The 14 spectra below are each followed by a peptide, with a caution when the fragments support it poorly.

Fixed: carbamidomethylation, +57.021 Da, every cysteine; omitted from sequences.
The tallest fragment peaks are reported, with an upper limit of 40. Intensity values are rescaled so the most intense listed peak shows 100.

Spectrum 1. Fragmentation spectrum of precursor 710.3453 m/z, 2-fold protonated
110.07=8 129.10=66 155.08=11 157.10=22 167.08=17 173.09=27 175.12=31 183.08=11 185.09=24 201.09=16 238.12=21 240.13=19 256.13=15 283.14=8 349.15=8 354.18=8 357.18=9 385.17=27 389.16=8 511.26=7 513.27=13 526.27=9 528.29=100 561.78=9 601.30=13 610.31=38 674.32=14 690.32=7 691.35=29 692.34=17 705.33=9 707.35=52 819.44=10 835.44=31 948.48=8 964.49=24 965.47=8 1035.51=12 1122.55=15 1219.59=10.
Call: unidentified

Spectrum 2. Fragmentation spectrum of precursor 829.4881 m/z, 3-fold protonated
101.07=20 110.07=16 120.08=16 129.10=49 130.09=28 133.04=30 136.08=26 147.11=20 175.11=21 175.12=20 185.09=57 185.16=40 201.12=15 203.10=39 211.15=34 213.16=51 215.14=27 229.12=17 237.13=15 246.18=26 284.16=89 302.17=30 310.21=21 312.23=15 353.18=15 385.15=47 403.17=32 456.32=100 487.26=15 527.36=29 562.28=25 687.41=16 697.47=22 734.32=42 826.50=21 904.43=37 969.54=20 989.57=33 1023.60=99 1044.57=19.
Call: TTVLGTKPSKADIAIYEAVAPLVK picked at isotope +1
Match confidence: 90%
Intensity explained: 59%
Matched peaks:
mz,ion
456.32,y4+
284.16,b3-H2O+
185.09,b2-H2O+
213.16,int. VL
129.10,y1-H2O+
185.16,int. VL-CO
203.10,b2+
211.15,int. PL
989.57,y9+
302.17,b3+
527.36,y5+
130.09,y1-NH3+
136.08,immonium Y
246.18,y2+
697.47,y7+
310.21,int. PLV
175.11,a2+
826.50,y8+
147.11,y1+
229.12,int. DI
201.12,int. TV

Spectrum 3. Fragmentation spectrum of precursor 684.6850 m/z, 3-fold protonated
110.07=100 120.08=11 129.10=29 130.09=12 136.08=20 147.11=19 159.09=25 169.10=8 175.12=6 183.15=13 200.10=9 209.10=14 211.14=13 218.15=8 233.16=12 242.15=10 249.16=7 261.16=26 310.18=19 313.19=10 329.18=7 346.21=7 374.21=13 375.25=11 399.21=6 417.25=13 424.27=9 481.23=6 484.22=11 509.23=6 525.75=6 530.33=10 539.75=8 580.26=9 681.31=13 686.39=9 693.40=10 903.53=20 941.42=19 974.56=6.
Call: ANWHATPYHAPLYLAQAK
Match confidence: 99%
Intensity explained: 77%
Matched peaks:
mz,ion
110.07,immonium H
129.10,y1-H2O+
159.09,immonium W
903.53,y8+
136.08,immonium Y
941.42,b8+
147.11,y1+
209.10,int. HA
417.25,y4+
681.31,b6+
211.14,int. PL
183.15,int. PL-CO
374.21,int. PLY
130.09,y1-NH3+
530.33,y5+
693.40,y6+
313.19,int. LAQ
580.26,b5+
200.10,int. AQ
686.39,int. PLYLAQ
169.10,int. AP
539.75,b9++
218.15,y2+
329.18,y3-NH3+
346.21,y3+
974.56,y9+
509.23,b4+
481.23,a4+

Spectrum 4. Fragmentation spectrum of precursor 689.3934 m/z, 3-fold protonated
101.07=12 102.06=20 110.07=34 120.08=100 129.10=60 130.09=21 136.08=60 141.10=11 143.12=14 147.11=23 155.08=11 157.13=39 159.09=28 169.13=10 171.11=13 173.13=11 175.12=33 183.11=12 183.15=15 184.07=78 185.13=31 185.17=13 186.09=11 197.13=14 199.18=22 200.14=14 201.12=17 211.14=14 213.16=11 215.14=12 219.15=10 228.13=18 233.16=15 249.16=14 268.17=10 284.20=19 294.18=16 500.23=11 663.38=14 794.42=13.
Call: AIVFLPTTAEVIM[Oxidation]ANAIFK picked at isotope +1
Match confidence: 50%
Close rivals: AIVFLP[Oxidation]TTAEVIMANAIFK picked at isotope +1 (prob. 5%)
Too few site-determining ions to place the modification firmly.
Matched peaks (best match):
mz,ion
120.08,immonium F
129.10,y1-H2O+
157.13,a2+
185.13,b2+
147.11,y1+
130.09,y1-NH3+
102.06,immonium E
284.20,b3+
294.18,y2+
663.38,y6+
500.23,int. PTTAE

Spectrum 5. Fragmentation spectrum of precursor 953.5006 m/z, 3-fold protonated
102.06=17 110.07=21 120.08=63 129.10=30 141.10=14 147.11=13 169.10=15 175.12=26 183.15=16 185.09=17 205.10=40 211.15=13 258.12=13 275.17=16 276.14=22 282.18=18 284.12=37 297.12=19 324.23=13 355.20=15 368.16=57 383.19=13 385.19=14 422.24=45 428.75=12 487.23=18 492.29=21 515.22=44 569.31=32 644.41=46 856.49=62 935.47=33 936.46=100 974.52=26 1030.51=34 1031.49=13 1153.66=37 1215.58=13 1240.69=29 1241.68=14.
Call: FGEPADVLSVHQHSISPSLPDGSVLIR picked at isotope +1
Match confidence: 60%
Matched peaks:
mz,ion
936.46,b18-NH3++
120.08,immonium F
856.49,y8+
644.41,y6+
205.10,b2+
284.12,int. GEP
1153.66,y11+
1240.69,y12+
175.12,y1+
110.07,immonium H
102.06,immonium E
383.19,int. PADV
428.75,y8++

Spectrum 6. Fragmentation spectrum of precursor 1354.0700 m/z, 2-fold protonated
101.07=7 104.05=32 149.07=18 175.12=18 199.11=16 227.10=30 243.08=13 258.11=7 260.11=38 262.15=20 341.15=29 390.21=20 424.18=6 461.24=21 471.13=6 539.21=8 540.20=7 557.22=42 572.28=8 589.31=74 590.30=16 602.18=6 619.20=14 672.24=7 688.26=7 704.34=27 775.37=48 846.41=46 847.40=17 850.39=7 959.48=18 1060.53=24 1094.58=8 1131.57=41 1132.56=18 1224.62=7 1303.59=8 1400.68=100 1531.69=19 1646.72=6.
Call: MQEDDPENTDMPGDATLAADQAQSR picked at isotope +1
Match confidence: 95%
Intensity explained: 81%
Matched peaks:
mz,ion
1400.68,y14+
589.31,y5+
775.37,y7+
846.41,y8+
557.22,int. PENTD
1131.57,y11+
260.11,b2+
104.05,immonium M
227.10,int. PE
704.34,y6+
1060.53,y10+
461.24,y4+
390.21,y3+
262.15,y2+
1531.69,y15+
175.12,y1+
959.48,y9+
199.11,int. PE-CO
619.20,b5+
243.08,b2-NH3+
572.28,y5-NH3+
258.11,int. QE
101.07,immonium Q
688.26,int. PENTDM
1646.72,y16+
602.18,b5-NH3+

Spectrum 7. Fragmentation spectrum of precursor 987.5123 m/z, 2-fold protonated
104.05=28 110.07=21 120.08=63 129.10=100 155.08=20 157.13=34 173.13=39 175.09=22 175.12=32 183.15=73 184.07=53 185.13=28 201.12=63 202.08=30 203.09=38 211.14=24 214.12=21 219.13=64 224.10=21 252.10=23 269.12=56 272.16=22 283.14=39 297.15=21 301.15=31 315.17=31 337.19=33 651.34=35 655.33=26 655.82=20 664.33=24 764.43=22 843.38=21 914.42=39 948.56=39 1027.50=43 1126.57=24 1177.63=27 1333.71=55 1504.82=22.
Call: ALKE[Methyl]NDNDIVNSIMALSI
Match confidence: 20%
Close rivals: ALKEND[Methyl]NDIVNSIMALSI (prob. 10%); ALKENDND[Methyl]IVNSIMALSI (prob. 10%)
Too few site-determining ions to place the modification firmly.
Matched peaks (best match):
mz,ion
219.13,y2+
201.12,y2-H2O+
1027.50,b9+
914.42,b8+
283.14,int. VNS-H2O
157.13,a2+
315.17,int. NSI
301.15,int. VNS
104.05,immonium M
185.13,b2+
655.33,b12-H2O++
664.33,b12++
1126.57,b10+
272.16,int. ALS
297.15,int. NSI-H2O
655.82,b12-NH3++

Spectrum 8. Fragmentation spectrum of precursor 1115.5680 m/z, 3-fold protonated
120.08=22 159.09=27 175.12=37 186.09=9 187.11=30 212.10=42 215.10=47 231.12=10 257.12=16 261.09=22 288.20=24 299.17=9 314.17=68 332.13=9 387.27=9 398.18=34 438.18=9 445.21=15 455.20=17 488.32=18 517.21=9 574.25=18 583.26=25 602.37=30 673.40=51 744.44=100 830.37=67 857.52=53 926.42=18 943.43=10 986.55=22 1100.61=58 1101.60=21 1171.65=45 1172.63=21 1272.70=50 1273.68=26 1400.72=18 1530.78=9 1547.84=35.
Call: DVVMEANALAPNWGQSIFQTANEIAANTVLR picked at isotope +1
Match confidence: 90%
Close rivals: DVVMEANALAPN[Deamidated]WGQSIFQTANEIAANTVLR (prob. 5%)
Deamidation and a 13C precursor both add about 1 Da.
Intensity explained: 90%
Matched peaks (best match):
mz,ion
744.44,y7+
314.17,b3+
830.37,b8+
1100.61,y10+
857.52,y8+
673.40,y6+
1272.70,y12+
215.10,b2+
1171.65,y11+
212.10,int. PN
175.12,y1+
1547.84,y14+
398.18,int. PNW
602.37,y5+
187.11,a2+
159.09,immonium W
583.26,int. PNWGQ
288.20,y2+
120.08,immonium F
986.55,y9+
261.09,int. ME
574.25,b5+
488.32,y4+
926.42,b9-NH3+
455.20,int. PNWG
257.12,int. ANA
445.21,b4+
231.12,int. VM
186.09,int. AN
387.27,y3+
332.13,int. MEA
1530.78,y14-NH3+
299.17,int. NAL

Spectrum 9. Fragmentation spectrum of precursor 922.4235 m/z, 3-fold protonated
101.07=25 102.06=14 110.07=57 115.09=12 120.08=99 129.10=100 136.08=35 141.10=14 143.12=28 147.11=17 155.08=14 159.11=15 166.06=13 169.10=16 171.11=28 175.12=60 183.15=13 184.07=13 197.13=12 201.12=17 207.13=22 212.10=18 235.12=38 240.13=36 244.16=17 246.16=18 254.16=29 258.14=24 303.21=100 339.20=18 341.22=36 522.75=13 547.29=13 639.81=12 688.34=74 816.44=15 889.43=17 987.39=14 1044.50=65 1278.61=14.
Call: GLSVFS[Phospho]KQSEDEVPHPGVEDEDKR picked at isotope +1
Match confidence: 45%
Close rivals: GLSVFSKQS[Phospho]EDEVPHPGVEDEDKR picked at isotope +1 (prob. 35%); GLS[Phospho]VFSKQSEDEVPHPGVEDEDKR picked at isotope +1 (prob. 5%)
Too few site-determining ions to place the modification firmly.
Matched peaks (best match):
mz,ion
303.21,y2+
120.08,immonium F
1044.50,y9+
175.12,y1+
110.07,immonium H
235.12,int. PH
240.13,b3-H2O+
143.12,a2+
171.11,b2+
101.07,immonium Q
258.14,b3+
207.13,int. PH-CO
339.20,b4-H2O+
201.12,int. LS
889.43,precursor-H3PO4+++
155.08,int. PG
102.06,immonium E
1278.61,y11+
547.29,y4+
522.75,y9++
639.81,y11++
197.13,int. VP

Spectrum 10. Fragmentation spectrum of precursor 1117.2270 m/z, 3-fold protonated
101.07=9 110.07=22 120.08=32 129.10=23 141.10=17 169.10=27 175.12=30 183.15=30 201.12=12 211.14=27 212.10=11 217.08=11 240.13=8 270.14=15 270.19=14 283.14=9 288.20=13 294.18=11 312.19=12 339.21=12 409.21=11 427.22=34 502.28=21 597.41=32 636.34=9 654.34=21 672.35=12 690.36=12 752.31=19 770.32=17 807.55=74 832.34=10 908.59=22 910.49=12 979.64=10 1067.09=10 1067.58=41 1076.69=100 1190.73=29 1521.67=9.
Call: RLS[Phospho]YSTPSQSTDTDPLTDLNPATPLPVLIR picked at isotope +1
Match confidence: 75%
Close rivals: RLSYST[Phospho]PSQSTDTDPLTDLNPATPLPVLIR picked at isotope +1 (prob. 5%)
Too few site-determining ions to place the modification firmly.
Matched peaks (best match):
mz,ion
1076.69,y10+
807.55,y7+
427.22,int. TDPL
597.41,y5+
183.15,int. PL-CO
175.12,y1+
1190.73,y11+
169.10,int. PA
211.14,int. PL
908.59,y8+
502.28,b4-H3PO4+
770.32,b6-H2O+
141.10,int. PA-CO
270.14,int. PAT
270.19,b2+
288.20,y2+
339.21,b3-H3PO4+
690.36,b6-H3PO4+
312.19,int. PLT
294.18,int. PLT-H2O
212.10,int. NP
217.08,int. TD
979.64,y9+
1521.67,b14-H3PO4+
283.14,int. NPA
101.07,immonium Q

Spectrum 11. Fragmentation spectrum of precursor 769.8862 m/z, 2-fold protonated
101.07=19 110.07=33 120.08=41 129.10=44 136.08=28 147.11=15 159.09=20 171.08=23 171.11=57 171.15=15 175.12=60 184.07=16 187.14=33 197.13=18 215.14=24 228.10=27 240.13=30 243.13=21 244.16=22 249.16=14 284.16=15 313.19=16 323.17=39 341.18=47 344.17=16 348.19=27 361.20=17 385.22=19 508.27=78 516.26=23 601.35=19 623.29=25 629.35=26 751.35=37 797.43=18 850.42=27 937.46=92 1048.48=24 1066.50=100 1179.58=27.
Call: LGSTIESVQDFWR picked at isotope +1
Match confidence: 99%
Intensity explained: 65%
Matched peaks:
mz,ion
1066.50,y8+
937.46,y7+
508.27,y3+
175.12,y1+
171.11,b2+
341.18,b4-H2O+
120.08,immonium F
751.35,y5+
187.14,int. TI-CO
240.13,b3-H2O+
850.42,y6+
1179.58,y9+
623.29,y4+
215.14,int. TI
1048.48,y8-H2O+
243.13,int. IE
159.09,immonium W
101.07,immonium Q
197.13,int. TI-H2O
361.20,y2+
344.17,y2-NH3+

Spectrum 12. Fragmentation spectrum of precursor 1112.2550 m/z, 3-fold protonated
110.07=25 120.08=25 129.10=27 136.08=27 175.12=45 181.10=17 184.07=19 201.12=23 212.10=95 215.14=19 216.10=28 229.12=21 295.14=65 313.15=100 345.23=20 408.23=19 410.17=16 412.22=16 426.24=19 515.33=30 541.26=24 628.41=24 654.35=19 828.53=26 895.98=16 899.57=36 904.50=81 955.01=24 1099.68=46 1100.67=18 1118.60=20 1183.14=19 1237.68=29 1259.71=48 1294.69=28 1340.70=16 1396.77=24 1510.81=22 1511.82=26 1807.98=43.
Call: LDPNTLTN[Deamidated]VEVDLTPTVNHCSLATVIGLAVR picked at isotope +1
Match confidence: 55%
Close rivals: LDPNTLTNVEVDLTPTVNHCSLATVIGLAVR picked at isotope +2 (prob. 35%)
Deamidation and a 13C precursor both add about 1 Da.
Matched peaks (best match):
mz,ion
313.15,int. PNT
212.10,int. PN
904.50,y17++
295.14,int. PNT-H2O
1259.71,y12+
1099.68,y11+
175.12,y1+
1807.98,y17+
899.57,y9+
515.33,y5+
216.10,int. NT
828.53,y8+
1511.82,y14+ isotope
110.07,immonium H
541.26,b5+
1396.77,y13+
955.01,y18++
628.41,y6+
201.12,a2+
1510.81,y14+
229.12,b2+
345.23,y3+
1118.60,y21++
215.14,int. TL
654.35,b6+
1183.14,y22++
412.22,int. PTVN
1340.70,y25++
895.98,y17-NH3++

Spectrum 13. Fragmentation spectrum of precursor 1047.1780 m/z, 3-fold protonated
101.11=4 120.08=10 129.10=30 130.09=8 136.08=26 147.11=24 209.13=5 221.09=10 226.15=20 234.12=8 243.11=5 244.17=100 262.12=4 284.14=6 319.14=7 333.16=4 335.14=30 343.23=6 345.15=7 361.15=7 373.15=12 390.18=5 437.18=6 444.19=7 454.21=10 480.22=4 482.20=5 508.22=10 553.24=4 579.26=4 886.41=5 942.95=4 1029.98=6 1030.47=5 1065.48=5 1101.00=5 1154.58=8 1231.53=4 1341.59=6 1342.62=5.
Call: YGNFAAGTEPWKEYGRPNDWNIDLVPK picked at isotope +2
Match confidence: 85%
Intensity explained: 74%
Matched peaks:
mz,ion
244.17,y2+
129.10,y1-H2O+
335.14,b3+
136.08,immonium Y
147.11,y1+
226.15,y2-H2O+
221.09,b2+
454.21,a4+
120.08,immonium F
234.12,int. NF-CO
130.09,y1-NH3+
319.14,int. GNF
1341.59,b23++
284.14,int. PW
343.23,y3+
482.20,b4+
390.18,int. GNFA
553.24,b5+
333.16,int. NFA
262.12,int. NF
101.11,immonium K

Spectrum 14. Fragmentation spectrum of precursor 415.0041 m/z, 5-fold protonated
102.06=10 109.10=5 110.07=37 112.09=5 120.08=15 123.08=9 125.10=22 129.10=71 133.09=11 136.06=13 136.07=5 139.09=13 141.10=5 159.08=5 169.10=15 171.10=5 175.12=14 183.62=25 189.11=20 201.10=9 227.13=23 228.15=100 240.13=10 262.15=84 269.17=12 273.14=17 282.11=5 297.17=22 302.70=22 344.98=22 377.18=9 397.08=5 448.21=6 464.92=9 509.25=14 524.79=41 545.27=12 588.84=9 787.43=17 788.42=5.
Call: RAS[Phospho]PDASEKPLRHPADSR picked at isotope +1
Match confidence: 98%
Intensity explained: 55%
Matched peaks:
mz,ion
228.15,b2+
262.15,y2+
524.79,y9++
110.07,immonium H
297.17,b3-H3PO4+
273.14,y5++
169.10,int. PA
509.25,b13+++
175.12,y1+
545.27,y5+
102.06,immonium E
377.18,y3+
464.92,y12+++
588.84,y10++
448.21,y4+
159.08,int. AS
112.09,immonium R-NH3
141.10,int. PA-CO

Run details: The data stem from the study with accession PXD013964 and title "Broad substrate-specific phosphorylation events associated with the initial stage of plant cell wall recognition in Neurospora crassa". The biological source of the sample is Neurospora crassa. Proteins were cut into peptides with trypsin. Spectrometer: Q Exactive.